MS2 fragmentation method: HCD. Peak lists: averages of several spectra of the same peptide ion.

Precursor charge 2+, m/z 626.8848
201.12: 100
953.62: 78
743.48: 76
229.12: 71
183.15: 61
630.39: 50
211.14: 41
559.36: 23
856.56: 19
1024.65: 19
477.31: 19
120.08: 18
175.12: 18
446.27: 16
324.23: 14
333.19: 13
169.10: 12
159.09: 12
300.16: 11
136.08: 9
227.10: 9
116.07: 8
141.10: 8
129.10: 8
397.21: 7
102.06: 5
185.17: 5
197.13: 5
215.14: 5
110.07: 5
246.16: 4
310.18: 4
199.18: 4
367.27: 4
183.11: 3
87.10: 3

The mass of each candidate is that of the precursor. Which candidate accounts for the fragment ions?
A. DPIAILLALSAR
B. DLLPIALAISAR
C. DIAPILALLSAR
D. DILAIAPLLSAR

C.

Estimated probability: 0.99
Assignments: 175.12: y1; 246.16: y2; 333.19: y3; 446.27: y4; 559.36: y5; 630.39: y6; 743.48: y7; 856.56: y8; 953.62: y9; 477.31: y9 2+; 1024.65: y10; 229.12: b2; 300.16: b3; 397.21: b4; 201.12: a2; 141.10: int(AP-CO); 169.10: int(AP); 183.15: int(PI-CO); 211.14: int(PI); 324.23: int(PIL)